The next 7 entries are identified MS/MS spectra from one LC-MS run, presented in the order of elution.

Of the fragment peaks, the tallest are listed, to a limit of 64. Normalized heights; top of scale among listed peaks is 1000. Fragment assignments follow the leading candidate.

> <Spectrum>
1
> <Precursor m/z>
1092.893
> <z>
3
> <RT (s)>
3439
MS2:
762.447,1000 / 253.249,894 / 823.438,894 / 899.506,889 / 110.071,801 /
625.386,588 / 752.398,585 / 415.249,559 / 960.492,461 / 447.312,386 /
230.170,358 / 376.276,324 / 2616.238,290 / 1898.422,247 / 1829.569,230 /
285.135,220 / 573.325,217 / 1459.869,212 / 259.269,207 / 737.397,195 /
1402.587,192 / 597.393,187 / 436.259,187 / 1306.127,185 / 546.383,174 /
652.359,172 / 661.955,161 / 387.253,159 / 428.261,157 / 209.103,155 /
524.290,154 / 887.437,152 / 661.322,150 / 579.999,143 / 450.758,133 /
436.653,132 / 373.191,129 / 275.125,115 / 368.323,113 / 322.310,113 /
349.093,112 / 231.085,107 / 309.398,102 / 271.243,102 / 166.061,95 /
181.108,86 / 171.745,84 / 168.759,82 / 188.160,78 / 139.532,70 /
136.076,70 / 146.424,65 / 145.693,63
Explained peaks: 376.28 y1, 447.31 y2, 546.38 y3, 752.40 y5, 823.44 y6, 960.49 y7, 415.25 b2, 625.39 b4, 762.45 b5, 899.51 b6, 573.33 b8^2+, 652.36 b10^2+, 737.40 b12-H2O^2+, 387.25 a2, 597.39 a4, 181.11 HA-CO internal, 209.10 HA internal, 275.13 HH internal, 285.14 HF internal, 110.07 immonium H, 136.08 immonium Y, 230.17 tag ion
Likeliest peptide: [+229.1629]-GQPIHHFVGTSTFSEYTVVHAGC[+45.9877]VAK[+229.1629] (90%)
Protein's organism: Pisum sativum
Observed mass: 3275.657 Da

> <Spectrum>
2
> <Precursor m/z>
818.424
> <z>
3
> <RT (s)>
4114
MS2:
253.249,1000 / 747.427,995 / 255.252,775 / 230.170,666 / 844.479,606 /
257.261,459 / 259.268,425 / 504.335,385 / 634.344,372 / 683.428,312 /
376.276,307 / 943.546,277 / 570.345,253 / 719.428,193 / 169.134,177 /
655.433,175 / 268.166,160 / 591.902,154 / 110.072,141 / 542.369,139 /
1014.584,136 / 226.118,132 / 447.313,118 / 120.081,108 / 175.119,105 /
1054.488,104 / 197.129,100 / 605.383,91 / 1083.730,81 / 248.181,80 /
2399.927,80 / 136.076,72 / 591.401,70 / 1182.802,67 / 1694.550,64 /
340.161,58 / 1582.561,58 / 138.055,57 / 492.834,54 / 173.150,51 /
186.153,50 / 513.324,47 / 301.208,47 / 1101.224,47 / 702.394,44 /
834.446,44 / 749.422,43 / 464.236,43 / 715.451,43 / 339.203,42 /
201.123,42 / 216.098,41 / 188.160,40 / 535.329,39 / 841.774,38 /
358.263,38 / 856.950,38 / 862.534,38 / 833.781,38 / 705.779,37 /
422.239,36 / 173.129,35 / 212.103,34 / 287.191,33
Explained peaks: 376.28 y1, 447.31 y2, 504.34 y3, 605.38 y4, 719.43 y5, 834.45 y6, 1054.49 y8, 464.24 b2, 634.34 b4, 747.43 b5, 844.48 b6, 943.55 b7, 1014.58 b8, 358.26 y1-H2O, 702.39 y5-NH3, 513.32 b3-CH4SO, 570.35 b4-CH4SO, 683.43 b5-CH4SO, 268.17 GLP internal, 339.20 PVAA internal, 230.17 tag ion
Likeliest peptide: [+229.1629]-M[+15.9949]SLGLPVAATVNC[+45.9877]ADNTGAK[+229.1629] (90%)
Protein's organism: Pisum sativum
Observed mass: 2452.250 Da

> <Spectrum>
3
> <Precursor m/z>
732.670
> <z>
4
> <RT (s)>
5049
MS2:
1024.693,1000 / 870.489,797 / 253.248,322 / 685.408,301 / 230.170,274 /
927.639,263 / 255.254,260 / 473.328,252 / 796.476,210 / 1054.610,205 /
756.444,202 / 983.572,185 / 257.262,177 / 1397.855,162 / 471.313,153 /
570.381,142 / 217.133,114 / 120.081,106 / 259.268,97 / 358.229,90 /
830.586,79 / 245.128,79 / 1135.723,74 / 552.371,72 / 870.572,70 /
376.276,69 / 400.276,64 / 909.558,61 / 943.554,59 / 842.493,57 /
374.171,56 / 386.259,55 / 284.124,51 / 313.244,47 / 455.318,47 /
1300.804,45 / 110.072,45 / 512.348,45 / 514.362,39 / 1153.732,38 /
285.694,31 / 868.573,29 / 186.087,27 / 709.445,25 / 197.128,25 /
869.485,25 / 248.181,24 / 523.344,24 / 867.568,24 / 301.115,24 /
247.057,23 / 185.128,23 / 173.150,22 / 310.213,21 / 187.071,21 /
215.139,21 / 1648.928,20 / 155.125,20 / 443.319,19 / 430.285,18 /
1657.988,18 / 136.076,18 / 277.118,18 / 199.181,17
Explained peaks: 376.28 y1, 473.33 y2, 830.59 y3, 927.64 y4, 1024.69 y5, 1153.73 y6, 1300.80 y7, 1397.86 y8, 358.23 b1, 471.31 b2, 570.38 b3, 685.41 b4, 756.44 b5, 870.49 b6, 983.57 b7, 1054.61 b8, 455.32 y2-H2O, 1135.72 y6-H2O, 552.37 b3-H2O, 443.32 a2, 842.49 a6, 185.13 IA internal, 186.09 AN internal, 187.07 DA internal, 197.13 LT-H2O internal, 215.14 LT internal, 217.13 PF-CO internal, 245.13 PF internal, 247.06 C[+45.9877]P internal, 277.12 FE internal, 301.12 DAN internal, 374.17 PFE internal, 120.08 immonium F, 230.17 tag ion
Likeliest peptide: [+229.1629]-QIVDANIAILTC[+45.9877]PFEPPK[+229.1629]PK[+229.1629] (90%)
Protein's organism: Pisum sativum
Observed mass: 2926.651 Da

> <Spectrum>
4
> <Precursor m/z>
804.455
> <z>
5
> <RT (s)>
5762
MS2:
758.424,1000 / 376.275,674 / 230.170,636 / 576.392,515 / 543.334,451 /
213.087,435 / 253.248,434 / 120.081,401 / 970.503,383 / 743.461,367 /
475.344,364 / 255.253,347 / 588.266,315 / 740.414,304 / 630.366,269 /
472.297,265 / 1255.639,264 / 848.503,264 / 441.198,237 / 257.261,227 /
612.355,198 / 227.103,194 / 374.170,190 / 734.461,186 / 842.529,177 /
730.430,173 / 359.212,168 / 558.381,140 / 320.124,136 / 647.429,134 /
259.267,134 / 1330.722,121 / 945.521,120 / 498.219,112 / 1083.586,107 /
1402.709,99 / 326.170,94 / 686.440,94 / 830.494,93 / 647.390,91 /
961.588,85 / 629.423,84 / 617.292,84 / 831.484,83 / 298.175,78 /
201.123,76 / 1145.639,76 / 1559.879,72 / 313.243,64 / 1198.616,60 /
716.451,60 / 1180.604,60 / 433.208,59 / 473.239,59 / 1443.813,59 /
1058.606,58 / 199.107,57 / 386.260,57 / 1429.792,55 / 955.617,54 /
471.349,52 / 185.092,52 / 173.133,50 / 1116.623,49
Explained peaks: 376.28 y1, 475.34 y2, 576.39 y3, 647.43 y4, 734.46 y5, 848.50 y6, 961.59 y7, 359.21 b1, 472.30 b2, 543.33 b3, 630.37 b4, 758.42 b5, 970.50 b7, 1083.59 b8, 1198.62 b9, 1255.64 b10, 1402.71 b11, 558.38 y3-H2O, 629.42 y4-H2O, 716.45 y5-H2O, 830.49 y6-H2O, 612.36 b4-H2O, 740.41 b5-H2O, 1180.60 b9-H2O, 730.43 a5, 185.09 PD-CO internal, 199.11 PE-CO internal, 201.12 SL internal, 213.09 PD internal, 227.10 PE internal, 320.12 DGF internal, 326.17 PDI internal, 374.17 PEF internal, 433.21 IDGF internal, 441.20 PDID internal, 471.35 LK[+229.1629] internal, 473.24 PEFV internal, 498.22 PDIDG internal, 588.27 PEFVD internal, 120.08 immonium F, 230.17 tag ion
Likeliest peptide: [+229.1629]-ELASQPDIDGFLVGGASLK[+229.1629]PEFVDIINSATVK[+229.1629] (99%)
Chemical formula: C174[13C]12H300N39[15N]3O55
Protein's organism: Pisum sativum
Observed mass: 4017.239 Da
Stretches of unproven order: P6-D7, L12-I25

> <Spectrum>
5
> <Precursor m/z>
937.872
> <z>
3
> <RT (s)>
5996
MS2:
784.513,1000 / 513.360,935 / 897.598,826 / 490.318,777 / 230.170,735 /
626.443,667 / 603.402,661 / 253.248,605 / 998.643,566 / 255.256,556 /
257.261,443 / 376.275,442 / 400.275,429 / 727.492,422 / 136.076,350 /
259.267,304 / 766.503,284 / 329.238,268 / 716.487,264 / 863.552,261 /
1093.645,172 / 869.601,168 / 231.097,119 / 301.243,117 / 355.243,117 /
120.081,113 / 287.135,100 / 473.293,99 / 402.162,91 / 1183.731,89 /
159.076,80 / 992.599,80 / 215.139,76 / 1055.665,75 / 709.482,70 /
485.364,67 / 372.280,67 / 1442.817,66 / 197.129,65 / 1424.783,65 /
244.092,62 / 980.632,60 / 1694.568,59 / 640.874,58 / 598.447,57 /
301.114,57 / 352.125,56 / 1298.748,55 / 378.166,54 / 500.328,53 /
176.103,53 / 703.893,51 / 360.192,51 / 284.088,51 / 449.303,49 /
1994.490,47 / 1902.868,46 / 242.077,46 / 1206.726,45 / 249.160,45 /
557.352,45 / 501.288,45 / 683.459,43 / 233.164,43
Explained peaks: 376.28 y1, 490.32 y2, 603.40 y3, 716.49 y4, 863.55 y5, 992.60 y6, 1093.65 y7, 1206.73 y8, 329.24 b1, 400.28 b2, 513.36 b3, 626.44 b4, 727.49 b5, 784.51 b6, 897.60 b7, 998.64 b8, 1055.67 b9, 1183.73 b10, 1298.75 b11, 1442.82 b13, 473.29 y2-NH3, 709.48 b5-H2O, 766.50 b6-H2O, 980.63 b8-H2O, 1424.78 b13-H2O, 301.24 a1, 372.28 a2, 485.36 a3, 598.45 a4, 869.60 a7, 159.08 TG internal, 197.13 IT-H2O internal, 215.14 IT internal, 231.10 TE internal, 244.09 QD internal, 287.14 TGQ internal, 301.11 GQD internal, 378.17 TEF internal, 402.16 TGQD internal, 120.08 immonium F, 136.08 immonium Y, 230.17 tag ion
Likeliest peptide: [+229.1629]-VALITGITGQDGSYLTEFLLNK[+229.1629] (99%)
Chemical formula: C123[13C]8H213N27[15N]2O38
Protein's organism: Pisum sativum
Observed mass: 2810.594 Da
Stretches of unproven order: G12-S13

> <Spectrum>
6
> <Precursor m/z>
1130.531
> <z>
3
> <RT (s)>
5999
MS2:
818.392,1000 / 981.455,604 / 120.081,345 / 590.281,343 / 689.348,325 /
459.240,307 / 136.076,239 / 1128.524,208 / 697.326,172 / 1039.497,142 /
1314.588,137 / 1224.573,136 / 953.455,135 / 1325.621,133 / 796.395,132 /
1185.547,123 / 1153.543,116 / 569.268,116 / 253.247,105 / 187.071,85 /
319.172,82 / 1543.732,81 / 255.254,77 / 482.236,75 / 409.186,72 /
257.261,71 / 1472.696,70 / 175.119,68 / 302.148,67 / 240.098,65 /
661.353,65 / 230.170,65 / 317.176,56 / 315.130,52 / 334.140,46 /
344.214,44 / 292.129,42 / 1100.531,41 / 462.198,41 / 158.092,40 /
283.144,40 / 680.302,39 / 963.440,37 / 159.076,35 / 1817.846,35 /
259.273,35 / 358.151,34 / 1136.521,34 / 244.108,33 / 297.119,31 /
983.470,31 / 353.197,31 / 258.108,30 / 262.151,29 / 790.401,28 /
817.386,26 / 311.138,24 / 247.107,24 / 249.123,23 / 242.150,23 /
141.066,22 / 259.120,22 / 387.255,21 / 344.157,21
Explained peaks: 175.12 y1, 262.15 y2, 319.17 y3, 482.24 y4, 569.27 y5, 697.33 y6, 796.40 y7, 1039.50 y9, 1153.54 y10, 1224.57 y11, 1325.62 y12, 1472.70 y13, 1543.73 y14, 344.21 b1, 459.24 b2, 590.28 b3, 689.35 b4, 818.39 b5, 981.46 b6, 1128.52 b7, 1185.55 b8, 1314.59 b9, 158.09 y1-NH3, 302.15 y3-NH3, 680.30 y6-NH3, 1136.52 y10-NH3, 963.44 b6-H2O, 661.35 a4, 790.40 a5, 953.46 a6, 1100.53 a7, 159.08 GE-CO internal, 187.07 GE internal, 240.10 EQ-H2O internal, 242.15 QL internal, 244.11 GW internal, 249.12 FT internal, 258.11 EQ internal, 283.14 YF-CO internal, 292.13 SGF internal, 297.12 GEQ-H2O internal, 311.14 YF internal, 315.13 GEQ internal, 334.14 FGE internal, 344.16 TANG internal, 358.15 NGW internal, 462.20 FGEQ internal, 120.08 immonium F, 136.08 immonium Y, 230.17 tag ion
Likeliest peptide: [+229.1629]-NDMVEYFGEQLSGFAFTANGWVQSYGSR (99%)
Chemical formula: C150[13C]4H218N37[15N]O47S
Observed mass: 3388.571 Da
Stretches of unproven order: Q10-F14, G20-W21

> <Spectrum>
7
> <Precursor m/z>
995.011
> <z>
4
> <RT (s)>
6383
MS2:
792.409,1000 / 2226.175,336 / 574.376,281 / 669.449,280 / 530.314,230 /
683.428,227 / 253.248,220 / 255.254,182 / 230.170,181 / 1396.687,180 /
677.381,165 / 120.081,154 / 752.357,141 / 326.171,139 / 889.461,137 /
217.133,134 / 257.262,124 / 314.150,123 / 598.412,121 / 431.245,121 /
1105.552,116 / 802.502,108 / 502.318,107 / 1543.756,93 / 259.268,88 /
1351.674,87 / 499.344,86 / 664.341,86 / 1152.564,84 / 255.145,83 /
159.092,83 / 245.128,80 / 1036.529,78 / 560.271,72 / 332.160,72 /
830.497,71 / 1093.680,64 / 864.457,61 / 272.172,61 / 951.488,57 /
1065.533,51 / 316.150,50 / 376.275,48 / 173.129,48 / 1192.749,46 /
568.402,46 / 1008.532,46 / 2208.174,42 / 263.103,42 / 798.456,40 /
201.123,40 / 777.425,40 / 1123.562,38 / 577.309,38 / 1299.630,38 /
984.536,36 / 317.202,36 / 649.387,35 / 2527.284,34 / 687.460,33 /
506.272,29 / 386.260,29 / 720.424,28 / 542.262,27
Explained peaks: 272.17 y2, 506.27 y4, 577.31 y5, 664.34 y6, 777.43 y7, 864.46 y8, 951.49 y9, 1065.53 y10, 1152.56 y11, 1299.63 y12, 1396.69 y13, 1543.76 y14, 1008.53 y16^2+, 2226.18 y18, 2527.28 y20, 317.20 b1, 431.25 b2, 530.31 b3, 677.38 b4, 792.41 b5, 889.46 b6, 1036.53 b7, 1123.56 b8, 1351.67 b10, 255.15 y2-NH3, 245.13 y4-NH3^2+, 2208.17 y18-H2O, 1105.55 b8-H2O, 502.32 a3, 649.39 a4, 173.13 SL-CO internal, 201.12 SL internal, 263.10 FD internal, 314.15 PFS-H2O internal, 316.15 SLD internal, 326.17 DPL internal, 332.16 PFS internal, 560.27 PFSLD internal, 568.40 PLK[+229.1629] internal, 683.43 DPLK[+229.1629] internal, 830.50 PLK[+229.1629]DF internal, 120.08 immonium F, 159.09 immonium W, 230.17 tag ion
Likeliest peptide: [+229.1629]-SNVFDPFSLDVWDPLK[+229.1629]DFPFSNSSLSASFPR (99%)
Chemical formula: C180[13C]8H272N40[15N]2O53
Observed mass: 3976.015 Da
Stretches of unproven order: L9-D10, W12-D13, P14-L15, K16-D17, S28-F29, P30-R31
Probably co-isolated: [+229.1629]-VGLVAPIDVVVPPGNTGLDPSQTSFFQVLNIPTK[+229.1629] [z=4] - 376.28 y1, 386.26 b2, 499.34 b3, 574.38 y3, 598.41 b4, 669.45 b5, 687.46 y4, 1093.68 b9, 1192.75 b10

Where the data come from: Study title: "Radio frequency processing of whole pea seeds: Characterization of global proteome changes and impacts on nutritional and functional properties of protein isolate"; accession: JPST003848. Sample source (organism): Lathyrus oleraceus subsp. oleraceus. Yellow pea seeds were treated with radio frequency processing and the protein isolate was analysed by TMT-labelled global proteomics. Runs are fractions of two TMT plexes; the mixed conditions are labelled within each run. Recorded for this sample: material: seed protein isolate. Proteolytic enzyme: trypsin. Measurements were performed with Q Exactive as the instrument.